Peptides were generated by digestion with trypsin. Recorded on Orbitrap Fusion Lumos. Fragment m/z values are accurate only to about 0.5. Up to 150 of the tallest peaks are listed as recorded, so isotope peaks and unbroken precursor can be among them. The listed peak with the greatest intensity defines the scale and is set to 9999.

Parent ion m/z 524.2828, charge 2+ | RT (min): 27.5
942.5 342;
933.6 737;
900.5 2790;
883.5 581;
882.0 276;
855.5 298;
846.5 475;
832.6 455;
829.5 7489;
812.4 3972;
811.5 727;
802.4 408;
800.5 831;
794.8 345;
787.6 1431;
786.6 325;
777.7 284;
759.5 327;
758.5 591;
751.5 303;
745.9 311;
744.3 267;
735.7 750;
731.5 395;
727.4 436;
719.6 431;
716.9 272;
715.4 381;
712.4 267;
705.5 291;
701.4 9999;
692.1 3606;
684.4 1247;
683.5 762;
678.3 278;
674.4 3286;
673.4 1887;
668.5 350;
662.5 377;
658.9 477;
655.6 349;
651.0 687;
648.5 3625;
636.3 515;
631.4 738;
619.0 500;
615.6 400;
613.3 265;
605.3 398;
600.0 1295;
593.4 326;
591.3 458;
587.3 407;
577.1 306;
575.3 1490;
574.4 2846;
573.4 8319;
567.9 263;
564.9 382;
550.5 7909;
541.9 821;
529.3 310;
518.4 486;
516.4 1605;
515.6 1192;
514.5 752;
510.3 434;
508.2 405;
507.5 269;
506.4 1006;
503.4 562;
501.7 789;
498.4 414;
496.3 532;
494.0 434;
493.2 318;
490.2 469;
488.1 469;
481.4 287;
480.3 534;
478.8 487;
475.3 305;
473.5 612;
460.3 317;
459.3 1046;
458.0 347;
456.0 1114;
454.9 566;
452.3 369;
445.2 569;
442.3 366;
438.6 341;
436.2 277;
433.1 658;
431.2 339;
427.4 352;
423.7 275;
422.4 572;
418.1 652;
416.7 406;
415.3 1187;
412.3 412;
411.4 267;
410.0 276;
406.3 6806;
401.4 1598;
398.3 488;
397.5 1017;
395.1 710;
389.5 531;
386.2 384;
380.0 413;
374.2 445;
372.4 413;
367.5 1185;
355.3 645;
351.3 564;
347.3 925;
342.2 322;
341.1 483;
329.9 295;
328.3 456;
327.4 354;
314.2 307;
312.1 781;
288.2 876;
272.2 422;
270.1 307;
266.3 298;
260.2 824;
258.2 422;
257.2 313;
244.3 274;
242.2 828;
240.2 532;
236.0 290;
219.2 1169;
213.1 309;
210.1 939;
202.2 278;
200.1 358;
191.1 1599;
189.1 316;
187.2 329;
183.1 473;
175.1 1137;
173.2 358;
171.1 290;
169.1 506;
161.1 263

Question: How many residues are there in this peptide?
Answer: 9 residues long.

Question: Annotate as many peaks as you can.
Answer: 175.1 y1; 191.1 a2; 219.2 b2; 288.2 y2; 347.3 b3; 401.4 y3; 415.3 y7^2+; 475.3 b4; 498.4 y4-H2O; 515.6 precursor-H2O^2+; 516.4 y4; 573.4 y5; 574.4 y5 M+1; 684.4 y6-NH3; 701.4 y6; 811.5 y7-H2O; 829.5 y7; 855.5 b8-H2O; 900.5 y8

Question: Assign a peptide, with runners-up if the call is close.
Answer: FAQQGDLIR (confidence 99%)

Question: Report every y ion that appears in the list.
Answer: y1, y2, y3, y4, y5, y6, y7 and y8.